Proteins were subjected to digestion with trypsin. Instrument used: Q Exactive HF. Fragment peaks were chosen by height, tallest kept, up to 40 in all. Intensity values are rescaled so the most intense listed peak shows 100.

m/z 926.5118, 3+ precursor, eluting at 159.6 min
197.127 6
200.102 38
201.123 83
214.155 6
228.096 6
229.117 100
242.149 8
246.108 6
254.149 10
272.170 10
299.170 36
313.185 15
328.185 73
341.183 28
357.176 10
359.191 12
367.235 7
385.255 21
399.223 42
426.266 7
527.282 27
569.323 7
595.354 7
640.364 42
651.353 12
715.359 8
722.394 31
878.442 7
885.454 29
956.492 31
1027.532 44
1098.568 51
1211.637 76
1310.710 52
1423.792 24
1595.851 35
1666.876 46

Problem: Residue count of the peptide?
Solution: 27 residues in total.

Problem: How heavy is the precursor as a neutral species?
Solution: 2776.514 Da; that is (m/z − 1.00728) times 3.

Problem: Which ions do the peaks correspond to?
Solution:
mz,ion
272.170,y2 +PR
385.255,y3 +L
651.353,y5 +HE
722.394,y6 +A
885.454,y7 +Y
956.492,y8 +A
1027.532,y9 +A
1098.568,y10 +A
1211.637,y11 +L
1310.710,y12 +V
1423.792,y13 +I
1595.851,y15 +GD
1666.876,y16 +A
229.117,b2 +DI
328.185,b3 +V
399.223,b4 +A
527.282,b5 +Q
640.364,b6 +I
201.123,a2
200.102,internal AQ
214.155,internal QI-CO
228.096,internal SAS-H2O
242.149,internal QI
246.108,internal SAS
299.170,internal VAQ
313.185,internal AQI
357.176,internal IAGD
359.191,internal ISAS
426.266,internal AQII

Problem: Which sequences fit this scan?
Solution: DIVAQIISASIAGDIVLAAAYAHELPR - 99%

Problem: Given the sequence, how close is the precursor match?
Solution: m/z calculated: 926.5114. Resulting error: +0.4 ppm.

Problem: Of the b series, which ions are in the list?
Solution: b2, b3, b4, b5 and b6.

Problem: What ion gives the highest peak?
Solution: The ion b2 gives the peak at m/z 229.117; it corresponds to the first 2 residues (DI), charge 1+.